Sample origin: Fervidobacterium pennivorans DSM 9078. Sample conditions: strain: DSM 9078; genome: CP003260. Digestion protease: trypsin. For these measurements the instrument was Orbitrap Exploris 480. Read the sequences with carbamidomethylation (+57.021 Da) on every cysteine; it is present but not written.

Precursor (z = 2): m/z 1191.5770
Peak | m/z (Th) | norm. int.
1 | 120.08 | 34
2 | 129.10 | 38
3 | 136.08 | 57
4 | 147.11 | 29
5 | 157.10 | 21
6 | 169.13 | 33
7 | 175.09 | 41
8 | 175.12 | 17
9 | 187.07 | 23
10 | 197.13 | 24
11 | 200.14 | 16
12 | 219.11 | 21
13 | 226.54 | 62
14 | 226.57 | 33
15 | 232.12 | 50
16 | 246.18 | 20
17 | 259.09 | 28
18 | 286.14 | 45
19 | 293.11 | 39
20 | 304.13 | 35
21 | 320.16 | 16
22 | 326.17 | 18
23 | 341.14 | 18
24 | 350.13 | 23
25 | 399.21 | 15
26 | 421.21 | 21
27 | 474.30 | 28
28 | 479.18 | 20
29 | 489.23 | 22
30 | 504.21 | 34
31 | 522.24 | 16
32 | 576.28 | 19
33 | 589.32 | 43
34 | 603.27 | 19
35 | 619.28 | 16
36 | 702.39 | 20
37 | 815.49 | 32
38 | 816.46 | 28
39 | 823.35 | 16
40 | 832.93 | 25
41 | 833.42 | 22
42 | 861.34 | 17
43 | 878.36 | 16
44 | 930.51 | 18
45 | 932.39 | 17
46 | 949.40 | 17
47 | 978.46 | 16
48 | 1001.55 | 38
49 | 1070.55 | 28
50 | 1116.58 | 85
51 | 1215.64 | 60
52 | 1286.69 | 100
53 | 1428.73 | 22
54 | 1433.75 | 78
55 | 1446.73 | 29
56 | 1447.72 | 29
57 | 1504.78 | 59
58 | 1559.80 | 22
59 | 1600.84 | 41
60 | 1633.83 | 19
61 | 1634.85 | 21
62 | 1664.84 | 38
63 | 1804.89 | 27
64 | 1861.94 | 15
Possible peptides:
1) VGEYEGNEAFAVDADLIDDIVK (0.99)
From protein: Beta sliding clamp (Ferpe_1608, H9UDS4)
Position in protein: 60-81
Taxon: Fervidobacterium pennivorans
Fragment matches:
| m/z | ion |
|---|---|
| 147.11 | y1 |
| 246.18 | y2 |
| 474.30 | y4 |
| 589.32 | y5 |
| 815.49 | y7 |
| 930.51 | y8 |
| 1001.55 | y9 |
| 1116.58 | y10 |
| 1215.64 | y11 |
| 1286.69 | y12 |
| 1433.75 | y13 |
| 1504.78 | y14 |
| 1633.83 | y15 |
| 1804.89 | y17 |
| 157.10 | b2 |
| 286.14 | b3 |
| 878.36 | b8 |
| 861.34 | b8-NH3 |
| 129.10 | a2 |
| 187.07 | int(GE) |
| 219.11 | int(AF) |
| 293.11 | int(EY) |
| 350.13 | int(GEY) |
| 479.18 | int(GEYE) |
| 120.08 | Imm-F |
| 136.08 | Imm-Y |